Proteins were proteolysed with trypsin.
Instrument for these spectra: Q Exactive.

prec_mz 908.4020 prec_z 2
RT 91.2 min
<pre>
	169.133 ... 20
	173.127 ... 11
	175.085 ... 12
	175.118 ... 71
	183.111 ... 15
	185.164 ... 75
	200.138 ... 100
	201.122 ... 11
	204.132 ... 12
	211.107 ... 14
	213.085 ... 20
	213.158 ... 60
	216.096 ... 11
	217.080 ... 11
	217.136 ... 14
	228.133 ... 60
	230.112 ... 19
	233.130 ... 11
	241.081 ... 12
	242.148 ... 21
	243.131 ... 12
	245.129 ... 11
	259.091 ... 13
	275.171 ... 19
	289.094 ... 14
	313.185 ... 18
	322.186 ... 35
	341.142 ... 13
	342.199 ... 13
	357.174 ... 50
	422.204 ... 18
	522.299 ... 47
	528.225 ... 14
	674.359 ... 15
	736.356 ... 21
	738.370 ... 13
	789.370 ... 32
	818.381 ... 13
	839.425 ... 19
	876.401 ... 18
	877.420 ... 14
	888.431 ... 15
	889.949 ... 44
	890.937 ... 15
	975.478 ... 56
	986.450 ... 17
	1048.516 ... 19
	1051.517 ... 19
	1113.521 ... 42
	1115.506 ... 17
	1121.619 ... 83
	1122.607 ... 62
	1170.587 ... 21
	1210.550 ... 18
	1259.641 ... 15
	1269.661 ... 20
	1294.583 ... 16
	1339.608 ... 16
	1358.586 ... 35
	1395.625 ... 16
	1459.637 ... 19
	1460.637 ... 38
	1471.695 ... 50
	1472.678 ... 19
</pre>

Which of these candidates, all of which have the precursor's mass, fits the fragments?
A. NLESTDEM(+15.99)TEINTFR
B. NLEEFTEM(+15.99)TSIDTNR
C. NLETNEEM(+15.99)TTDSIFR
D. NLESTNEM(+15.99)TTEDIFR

Answer: C
Matches among the b and y ions: 5 for A, 4 for B, 11 for C and 5 for D.

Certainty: 90%
What each peak is: {"y1": 175.118, "a2": 200.138, "b2-NH3": 211.107, "b2": 228.133, "y2": 322.186, "b3": 357.174, "y4": 522.299, "y6": 738.370, "y7": 839.425, "precursor-CH4SO^2+": 876.401, "y8": 986.450, "y9": 1115.506, "y11-CH4SO": 1294.583, "y11": 1358.586, "y12-CH4SO": 1395.625, "y12": 1459.637}